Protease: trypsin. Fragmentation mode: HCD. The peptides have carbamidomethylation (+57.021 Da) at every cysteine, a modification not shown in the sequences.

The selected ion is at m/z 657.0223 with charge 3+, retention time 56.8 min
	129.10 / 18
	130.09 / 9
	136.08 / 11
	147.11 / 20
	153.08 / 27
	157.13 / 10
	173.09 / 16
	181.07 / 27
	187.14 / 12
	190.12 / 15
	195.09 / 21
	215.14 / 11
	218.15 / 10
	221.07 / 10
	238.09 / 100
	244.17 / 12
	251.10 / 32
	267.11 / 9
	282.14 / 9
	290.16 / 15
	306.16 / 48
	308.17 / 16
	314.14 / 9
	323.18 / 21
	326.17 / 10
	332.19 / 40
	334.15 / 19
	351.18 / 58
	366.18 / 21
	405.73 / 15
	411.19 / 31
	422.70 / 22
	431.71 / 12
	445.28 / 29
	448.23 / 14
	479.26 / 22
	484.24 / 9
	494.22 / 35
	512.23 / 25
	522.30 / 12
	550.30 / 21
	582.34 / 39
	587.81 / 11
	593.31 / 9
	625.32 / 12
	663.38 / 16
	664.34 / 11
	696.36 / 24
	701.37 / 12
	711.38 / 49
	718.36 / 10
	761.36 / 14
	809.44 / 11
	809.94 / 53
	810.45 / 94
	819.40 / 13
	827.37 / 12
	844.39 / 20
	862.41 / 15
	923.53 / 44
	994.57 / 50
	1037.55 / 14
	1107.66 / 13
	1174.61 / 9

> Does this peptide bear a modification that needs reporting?
Yes. To report: carbamylation on the N-terminus.

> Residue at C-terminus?
Lysine, written K.

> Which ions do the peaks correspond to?
238.09 [b2]; 810.45 [y7]; 351.18 [b3]; 809.94 [y15 2+]; 994.57 [y9]; 711.38 [y6]; 923.53 [y8]; 332.19 [y3]; 582.34 [y5]; 411.19 [int(PPSE)]; 445.28 [y4]; 181.07 [b1]; 153.08 [a1]; 512.23 [int(PPSET)]; 422.70 [b8-H2O 2+]; 479.26 [int(IVEH)]; 323.18 [a3]; 366.18 [int(VEH)]; 844.39 [b8-H2O]; 147.11 [y1]; 129.10 [y1-H2O]; 405.73 [y7 2+]; 862.41 [b8]; 448.23 [b4]; 761.36 [b7]; 1107.66 [y10]; 431.71 [b8 2+]; 187.14 [int(TI-CO)]; 625.32 [int(PPSETI)]; 215.14 [int(TI)]; 218.15 [y2]; 267.11 [int(EH)]; 282.14 [int(PPS)]; 130.09 [y1-NH3]; 314.14 [int(PSE)]

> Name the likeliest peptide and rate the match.
* [Carbamyl]-HGLPPSETIAIVEHINAK - 99%

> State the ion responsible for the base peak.
m/z 238.09 is labelled b2, which refers to the first 2 residues (HG), charge 1+.

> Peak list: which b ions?
b1, b2, b3, b4, b7 and b8.